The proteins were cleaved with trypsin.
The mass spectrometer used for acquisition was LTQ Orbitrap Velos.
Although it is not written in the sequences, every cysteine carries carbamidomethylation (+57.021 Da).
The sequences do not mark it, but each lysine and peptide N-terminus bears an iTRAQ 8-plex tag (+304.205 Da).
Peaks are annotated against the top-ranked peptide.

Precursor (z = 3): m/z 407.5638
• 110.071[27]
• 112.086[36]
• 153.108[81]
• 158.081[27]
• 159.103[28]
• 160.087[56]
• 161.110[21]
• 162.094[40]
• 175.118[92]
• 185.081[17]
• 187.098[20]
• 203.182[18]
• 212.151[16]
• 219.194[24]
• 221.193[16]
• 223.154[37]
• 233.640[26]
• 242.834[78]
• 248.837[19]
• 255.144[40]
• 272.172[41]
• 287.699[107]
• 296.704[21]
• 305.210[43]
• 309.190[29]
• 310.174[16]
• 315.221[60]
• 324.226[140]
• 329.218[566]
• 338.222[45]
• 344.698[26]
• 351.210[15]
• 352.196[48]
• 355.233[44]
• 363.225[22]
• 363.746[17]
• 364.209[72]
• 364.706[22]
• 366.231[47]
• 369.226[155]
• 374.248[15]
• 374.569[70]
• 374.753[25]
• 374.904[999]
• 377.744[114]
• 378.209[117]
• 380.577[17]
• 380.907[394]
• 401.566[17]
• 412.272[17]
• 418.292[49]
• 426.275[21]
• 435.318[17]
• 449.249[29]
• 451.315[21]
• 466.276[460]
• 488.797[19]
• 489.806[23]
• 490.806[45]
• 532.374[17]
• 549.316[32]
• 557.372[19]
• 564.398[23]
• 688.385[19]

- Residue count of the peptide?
  Number of residues: 7.

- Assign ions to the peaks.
  112.09 -> Imm-R-NH3, 175.12 -> y1, 233.64 -> y4²⁺, 255.14 -> y2-NH3, 272.17 -> y2, 287.70 -> b2²⁺, 305.21 -> cleaved tag, 329.22 -> b3-H3PO4²⁺, 351.21 -> y3-H2O, 352.20 -> y3-NH3, 369.23 -> y3, 374.90 -> parent-H3PO4³⁺, 377.74 -> b4-H3PO4²⁺, 378.21 -> b3²⁺, 401.57 -> parent-H2O³⁺, 418.29 -> b1, 426.28 -> b5-H3PO4²⁺, 449.25 -> y4-NH3, 466.28 -> y4, 549.32 -> y5-H3PO4, 557.37 -> b2-NH3

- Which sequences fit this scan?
  IRT[Phospho]PPPR (confidence 0.99)

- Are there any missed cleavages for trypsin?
  1 skipped, after R2.